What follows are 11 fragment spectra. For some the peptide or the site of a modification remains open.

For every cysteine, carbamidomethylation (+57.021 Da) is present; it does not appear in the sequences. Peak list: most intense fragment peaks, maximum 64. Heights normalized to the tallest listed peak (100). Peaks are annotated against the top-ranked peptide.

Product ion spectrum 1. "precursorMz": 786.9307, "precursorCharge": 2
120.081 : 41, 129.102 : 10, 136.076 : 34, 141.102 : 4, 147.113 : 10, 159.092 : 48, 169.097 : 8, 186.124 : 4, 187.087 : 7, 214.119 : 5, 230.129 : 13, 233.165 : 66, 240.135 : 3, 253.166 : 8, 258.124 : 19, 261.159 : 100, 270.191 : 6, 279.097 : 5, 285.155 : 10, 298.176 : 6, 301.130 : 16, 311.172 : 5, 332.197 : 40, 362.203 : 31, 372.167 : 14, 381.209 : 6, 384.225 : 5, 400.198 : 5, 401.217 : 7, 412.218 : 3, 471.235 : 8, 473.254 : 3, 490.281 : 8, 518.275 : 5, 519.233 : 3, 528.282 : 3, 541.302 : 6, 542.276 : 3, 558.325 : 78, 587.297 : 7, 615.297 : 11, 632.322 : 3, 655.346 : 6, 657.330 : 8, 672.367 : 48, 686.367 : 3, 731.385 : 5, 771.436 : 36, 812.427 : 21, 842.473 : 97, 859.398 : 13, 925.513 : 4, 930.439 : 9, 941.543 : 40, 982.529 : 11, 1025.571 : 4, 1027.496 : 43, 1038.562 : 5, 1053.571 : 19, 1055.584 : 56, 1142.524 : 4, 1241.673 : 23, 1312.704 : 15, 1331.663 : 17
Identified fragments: [(120.081, "Imm-F"), (129.102, "y1-H2O"), (147.113, "y1"), (159.092, "Imm-W"), (186.124, "int NV-CO"), (214.119, "int NV"), (230.129, "int AW-CO"), (233.165, "a2"), (258.124, "int AW"), (261.159, "b2"), (285.155, "int NVA"), (298.176, "int PVT"), (301.130, "int WN"), (311.172, "int VNP"), (332.197, "b3"), (362.203, "y3"), (372.167, "int AWN"), (384.225, "int NVAV"), (400.198, "int WNV"), (412.218, "int NPVT"), (471.235, "int AWNV"), (490.281, "a4"), (518.275, "b4"), (519.233, "int FAWN"), (541.302, "y5-NH3"), (558.325, "y5"), (615.297, "b5-NH3"), (632.322, "b5"), (655.346, "y6-NH3"), (672.367, "y6"), (731.385, "b6"), (771.436, "y7"), (842.473, "y8"), (941.543, "y9"), (1038.562, "y10-NH3"), (1055.584, "y10"), (1241.673, "y11"), (1312.704, "b12")]
Potential peptides:
#1 LFAWNVAVNPVTNK 99%
PTMs: none | Theoretical neutral mass: 1571.8460 Da | Mass error: +0.5 ppm

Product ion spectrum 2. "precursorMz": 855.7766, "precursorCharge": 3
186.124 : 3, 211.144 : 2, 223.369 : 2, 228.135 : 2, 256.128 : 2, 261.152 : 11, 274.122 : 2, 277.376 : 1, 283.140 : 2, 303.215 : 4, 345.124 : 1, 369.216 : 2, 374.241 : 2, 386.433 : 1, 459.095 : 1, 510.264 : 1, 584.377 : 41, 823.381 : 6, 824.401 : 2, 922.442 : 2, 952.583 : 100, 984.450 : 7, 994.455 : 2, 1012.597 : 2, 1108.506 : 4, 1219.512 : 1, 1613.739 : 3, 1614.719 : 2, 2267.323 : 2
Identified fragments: [(186.124, "b2"), (211.144, "int LP"), (228.135, "int NI"), (256.128, "int PGT"), (261.152, "y2"), (274.122, "int IC"), (283.140, "int PNA"), (369.216, "int TGLP"), (374.241, "y3"), (510.264, "int PNANI"), (584.377, "y5"), (952.583, "y9"), (984.450, "b9"), (1613.739, "b15")]
Potential peptides:
#1 GKEPNANICPTCTGLPGTLPLLNK 90%
PTMs: only the fixed ones | Theoretical neutral mass: 2564.3091 Da | Mass error: -0.4 ppm

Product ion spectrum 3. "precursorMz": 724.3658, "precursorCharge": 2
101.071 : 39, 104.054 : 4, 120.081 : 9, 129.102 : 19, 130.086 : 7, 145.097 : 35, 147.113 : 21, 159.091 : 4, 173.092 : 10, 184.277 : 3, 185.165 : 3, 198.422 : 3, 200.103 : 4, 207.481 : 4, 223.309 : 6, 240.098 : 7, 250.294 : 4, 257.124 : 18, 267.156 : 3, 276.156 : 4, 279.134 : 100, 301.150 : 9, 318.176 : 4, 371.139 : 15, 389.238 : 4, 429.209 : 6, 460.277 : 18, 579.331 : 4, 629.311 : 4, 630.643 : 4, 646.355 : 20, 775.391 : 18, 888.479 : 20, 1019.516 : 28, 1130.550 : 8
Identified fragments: [(101.071, "Imm-Q"), (104.054, "Imm-M"), (129.102, "y1-H2O"), (130.086, "y1-NH3"), (145.097, "a2"), (147.113, "y1"), (159.091, "Imm-W"), (173.092, "b2"), (200.103, "int AQ"), (257.124, "int QQ"), (276.156, "y2"), (301.150, "b3"), (389.238, "y3"), (429.209, "b4"), (460.277, "y4"), (629.311, "y10-H2O++"), (646.355, "y5"), (775.391, "y6"), (888.479, "y7"), (1019.516, "y8"), (1130.550, "y9-NH3")]
Potential peptides:
#1 TAQQMLEWALEK 99%
PTMs: none | Theoretical neutral mass: 1446.7177 Da | Mass error: -0.5 ppm

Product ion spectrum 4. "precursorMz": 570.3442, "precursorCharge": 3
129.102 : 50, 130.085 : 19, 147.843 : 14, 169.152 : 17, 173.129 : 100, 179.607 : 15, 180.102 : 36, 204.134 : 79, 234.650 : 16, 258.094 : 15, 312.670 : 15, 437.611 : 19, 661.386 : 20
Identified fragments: [(129.102, "y1-H2O"), (130.085, "y1-NH3"), (204.134, "y2"), (661.386, "b13++")]
Potential peptides:
#1 IRRGEIVGVVGANALGK 60%

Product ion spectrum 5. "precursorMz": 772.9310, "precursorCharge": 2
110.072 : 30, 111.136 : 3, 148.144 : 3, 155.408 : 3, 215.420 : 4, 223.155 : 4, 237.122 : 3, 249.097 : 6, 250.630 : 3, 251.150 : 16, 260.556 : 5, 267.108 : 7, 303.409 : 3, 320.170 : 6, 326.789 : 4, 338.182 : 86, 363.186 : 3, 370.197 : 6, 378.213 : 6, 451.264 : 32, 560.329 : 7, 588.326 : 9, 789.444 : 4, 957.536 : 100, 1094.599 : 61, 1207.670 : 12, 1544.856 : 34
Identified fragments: [(110.072, "Imm-H"), (223.155, "int HI-CO"), (251.150, "int HI"), (320.170, "b3-H2O"), (338.182, "b3"), (451.264, "b4"), (560.329, "a5"), (588.326, "b5"), (789.444, "y7"), (957.536, "y9"), (1094.599, "y10"), (1207.670, "y11"), (1544.856, "precursor")]
Potential peptides:
#1 TVHIHPALSEVVSR 90%
PTMs: none | Theoretical neutral mass: 1543.8471 Da | Mass error: +0.2 ppm

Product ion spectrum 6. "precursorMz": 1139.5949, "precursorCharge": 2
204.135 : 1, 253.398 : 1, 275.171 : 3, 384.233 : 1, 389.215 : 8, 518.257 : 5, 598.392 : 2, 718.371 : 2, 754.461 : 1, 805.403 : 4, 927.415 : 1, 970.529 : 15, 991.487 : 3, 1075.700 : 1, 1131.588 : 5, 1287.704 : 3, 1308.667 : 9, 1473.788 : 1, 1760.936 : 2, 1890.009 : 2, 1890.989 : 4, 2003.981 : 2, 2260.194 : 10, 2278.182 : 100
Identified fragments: [(204.135, "y2"), (275.171, "y3"), (384.233, "b3"), (389.215, "y4"), (518.257, "y5"), (718.371, "y7"), (754.461, "b6"), (805.403, "y8"), (970.529, "b8"), (991.487, "y9"), (1287.704, "b11"), (1308.667, "y12"), (1473.788, "b12"), (1760.936, "b15"), (2278.182, "precursor")]
Potential peptides:
#1 RNILKETDGIFWSSIENAGK 99%
PTMs: none | Theoretical neutral mass: 2277.1753 Da | Mass error: -0.0 ppm

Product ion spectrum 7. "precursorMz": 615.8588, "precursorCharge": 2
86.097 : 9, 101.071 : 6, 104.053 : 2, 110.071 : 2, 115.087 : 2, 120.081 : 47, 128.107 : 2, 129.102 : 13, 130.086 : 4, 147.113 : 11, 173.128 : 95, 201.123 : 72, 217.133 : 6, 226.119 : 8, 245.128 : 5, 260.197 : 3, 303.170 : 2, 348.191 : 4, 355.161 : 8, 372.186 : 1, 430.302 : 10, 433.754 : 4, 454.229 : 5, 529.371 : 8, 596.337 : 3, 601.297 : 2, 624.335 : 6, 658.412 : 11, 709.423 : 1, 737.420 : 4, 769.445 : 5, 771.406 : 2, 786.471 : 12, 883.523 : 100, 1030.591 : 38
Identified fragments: [(86.097, "Imm-L/I"), (101.071, "Imm-Q"), (120.081, "Imm-F"), (129.102, "y1-H2O"), (130.086, "y1-NH3"), (147.113, "y1"), (173.128, "a2"), (201.123, "b2"), (217.133, "int FP-CO"), (226.119, "int PQ"), (245.128, "int FP"), (260.197, "y2"), (348.191, "b3"), (355.161, "int PQE"), (430.302, "y4"), (433.754, "y8-NH3++"), (454.229, "int PQEV"), (529.371, "y5"), (624.335, "int PQEVGL"), (658.412, "y6"), (769.445, "y7-NH3"), (786.471, "y7"), (883.523, "y8"), (1030.591, "y9")]
Potential peptides:
#1 TVFPQEVGLLK 99%
PTMs: none | Theoretical neutral mass: 1229.7020 Da | Mass error: +0.9 ppm

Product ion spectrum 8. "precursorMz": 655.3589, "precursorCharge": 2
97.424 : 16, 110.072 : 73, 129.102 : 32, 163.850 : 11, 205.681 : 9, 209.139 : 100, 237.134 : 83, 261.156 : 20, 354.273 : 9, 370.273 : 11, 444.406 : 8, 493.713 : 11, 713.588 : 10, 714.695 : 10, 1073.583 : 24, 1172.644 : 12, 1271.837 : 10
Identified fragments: [(110.072, "Imm-H"), (129.102, "y1-H2O"), (209.139, "a2"), (237.134, "b2"), (261.156, "y2"), (1073.583, "y9"), (1172.644, "y10")]
Potential peptides:
#1 HVIQDIETLNK 90%
PTMs: none | Theoretical neutral mass: 1308.7038 Da | Mass error: -0.4 ppm

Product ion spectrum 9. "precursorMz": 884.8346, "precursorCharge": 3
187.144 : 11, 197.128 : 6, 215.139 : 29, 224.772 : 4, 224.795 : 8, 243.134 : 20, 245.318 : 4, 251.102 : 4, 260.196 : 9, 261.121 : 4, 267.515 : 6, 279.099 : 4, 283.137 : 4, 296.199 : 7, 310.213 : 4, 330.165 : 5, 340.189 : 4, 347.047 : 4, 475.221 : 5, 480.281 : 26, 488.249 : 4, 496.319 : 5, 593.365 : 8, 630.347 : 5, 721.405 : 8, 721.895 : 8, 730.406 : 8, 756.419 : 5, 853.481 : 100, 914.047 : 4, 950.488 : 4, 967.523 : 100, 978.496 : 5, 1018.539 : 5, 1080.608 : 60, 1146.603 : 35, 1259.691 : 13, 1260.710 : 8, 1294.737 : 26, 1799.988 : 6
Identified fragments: [(197.128, "int PV"), (215.139, "a2"), (243.134, "b2"), (251.102, "int SY"), (260.196, "y2"), (261.121, "int PY"), (310.213, "int PVL"), (330.165, "b3"), (475.221, "b4-H2O"), (480.281, "y4"), (488.249, "int LNPY"), (593.365, "y5"), (630.347, "b11++"), (721.405, "b13-H2O++"), (721.895, "b13-NH3++"), (730.406, "b13++"), (853.481, "y7"), (950.488, "b8"), (967.523, "y8"), (1080.608, "y9"), (1146.603, "b10"), (1259.691, "b11"), (1294.737, "y11")]
Potential peptides:
#1 LESYIEKSPVLVTLLNPYIGYLK 99%
PTMs: none | Theoretical neutral mass: 2651.4826 Da | Mass error: -0.2 ppm

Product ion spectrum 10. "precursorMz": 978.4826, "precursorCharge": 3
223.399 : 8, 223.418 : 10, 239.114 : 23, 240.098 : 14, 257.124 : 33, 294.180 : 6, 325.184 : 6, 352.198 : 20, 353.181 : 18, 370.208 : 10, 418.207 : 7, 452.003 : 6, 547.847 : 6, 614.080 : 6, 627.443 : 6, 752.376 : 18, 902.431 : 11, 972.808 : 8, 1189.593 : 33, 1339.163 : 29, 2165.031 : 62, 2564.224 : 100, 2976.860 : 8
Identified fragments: [(239.114, "b2-H2O"), (240.098, "b2-NH3"), (257.124, "b2"), (352.198, "b3-H2O"), (353.181, "b3-NH3"), (370.208, "b3"), (418.207, "y3"), (752.376, "b6-NH3"), (902.431, "y15++"), (972.808, "precursor-NH3+++"), (1189.593, "y20++"), (1339.163, "y22++"), (2165.031, "y18"), (2564.224, "y21")]
Potential peptides:
#1 QQIWNVFVDMDRQKVNSIANENER 90%
PTMs: none | Theoretical neutral mass: 2932.4250 Da | Mass error: +0.3 ppm

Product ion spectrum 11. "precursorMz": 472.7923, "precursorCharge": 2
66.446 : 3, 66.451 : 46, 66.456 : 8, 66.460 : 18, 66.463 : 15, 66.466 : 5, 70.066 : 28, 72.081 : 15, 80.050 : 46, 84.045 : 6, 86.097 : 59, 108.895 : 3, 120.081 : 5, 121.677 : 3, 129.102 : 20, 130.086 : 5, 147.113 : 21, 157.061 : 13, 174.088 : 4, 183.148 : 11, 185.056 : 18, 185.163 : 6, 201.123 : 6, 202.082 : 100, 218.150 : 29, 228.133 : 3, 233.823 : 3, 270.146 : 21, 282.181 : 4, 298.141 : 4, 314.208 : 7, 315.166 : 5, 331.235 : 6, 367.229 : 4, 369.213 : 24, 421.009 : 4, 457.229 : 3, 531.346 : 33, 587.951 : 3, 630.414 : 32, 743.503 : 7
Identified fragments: [(72.081, "Imm-V"), (86.097, "Imm-L/I"), (129.102, "y1-H2O"), (130.086, "y1-NH3"), (147.113, "y1"), (174.088, "a2"), (185.056, "b2-NH3"), (201.123, "y2-NH3"), (202.082, "b2"), (218.150, "y2"), (228.133, "int NL"), (298.141, "b3-NH3"), (314.208, "y3-NH3"), (315.166, "b3"), (331.235, "y3"), (531.346, "y5"), (630.414, "y6"), (743.503, "y7")]
Potential peptides:
#1 SNLVSLLAK 99%
PTMs: none | Theoretical neutral mass: 943.5702 Da | Mass error: -0.2 ppm

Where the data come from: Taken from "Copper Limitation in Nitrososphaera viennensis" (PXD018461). Derived from Nitrososphaera viennensis EN76. Protein digestion was performed with trypsin. The instrument in this experiment was Q Exactive Plus. Where isotope peaks gave a fragment's charge, it was converted to its singly charged m/z.